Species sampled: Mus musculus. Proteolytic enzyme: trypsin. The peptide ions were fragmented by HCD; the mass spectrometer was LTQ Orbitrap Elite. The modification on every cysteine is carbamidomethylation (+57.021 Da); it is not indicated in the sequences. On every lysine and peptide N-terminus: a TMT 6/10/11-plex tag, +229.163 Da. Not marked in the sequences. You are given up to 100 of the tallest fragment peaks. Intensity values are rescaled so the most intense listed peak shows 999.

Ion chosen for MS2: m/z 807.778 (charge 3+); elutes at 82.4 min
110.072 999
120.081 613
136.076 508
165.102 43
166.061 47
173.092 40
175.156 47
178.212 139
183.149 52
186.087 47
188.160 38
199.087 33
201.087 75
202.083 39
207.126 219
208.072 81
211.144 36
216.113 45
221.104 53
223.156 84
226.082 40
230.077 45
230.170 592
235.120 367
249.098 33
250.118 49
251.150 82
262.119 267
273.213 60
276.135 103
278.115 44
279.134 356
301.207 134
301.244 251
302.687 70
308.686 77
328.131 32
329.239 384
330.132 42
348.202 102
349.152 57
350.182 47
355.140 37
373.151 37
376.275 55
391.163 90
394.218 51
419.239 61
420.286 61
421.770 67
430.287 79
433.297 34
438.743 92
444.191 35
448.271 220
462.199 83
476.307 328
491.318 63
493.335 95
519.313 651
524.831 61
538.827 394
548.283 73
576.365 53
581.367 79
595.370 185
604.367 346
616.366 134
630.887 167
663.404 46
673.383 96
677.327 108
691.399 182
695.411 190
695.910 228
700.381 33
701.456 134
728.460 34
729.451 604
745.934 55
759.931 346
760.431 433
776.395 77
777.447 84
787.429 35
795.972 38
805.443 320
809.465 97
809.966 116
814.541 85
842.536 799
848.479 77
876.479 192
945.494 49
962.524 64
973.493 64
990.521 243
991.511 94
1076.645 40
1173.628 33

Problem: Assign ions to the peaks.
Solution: y2 = 279.134; b1 = 301.207; b3 = 519.313; b4 = 616.366; b5 = 729.451; b6 = 842.536; b8 = 1076.645; b8++ = 538.827; b9++ = 595.370; b10++ = 630.887; b11++ = 695.411; b12++ = 759.931; b13++ = 809.465; a1 = 273.213; a2 = 420.286; a3 = 491.318; a5 = 701.456; a6 = 814.541; internal AE-CO = 173.092; internal PI-CO = 183.149; internal AE = 201.087; internal PH-CO = 207.126; internal PI = 211.144; internal HL-CO = 223.156; internal PH = 235.120; internal HL = 251.150; internal FQ = 276.135; internal AEE = 330.132; internal LPH = 348.202; internal PHLA = 419.239; internal PHLAE = 548.283; internal PHLAEE = 677.327; Imm-H = 110.072; Imm-F = 120.081; Imm-Y = 136.076; tag ion = 230.170; b11++ 13C = 695.910; b12++ 13C = 760.431; b13++ 13C = 809.966

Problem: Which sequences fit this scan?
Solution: AFAPILPHLAEEVFQHIPY
Confidence: 99%

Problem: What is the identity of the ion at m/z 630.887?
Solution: The ion b10++ accounts for m/z 630.887: the first 10 residues (AFAPILPHLA), charge 2+.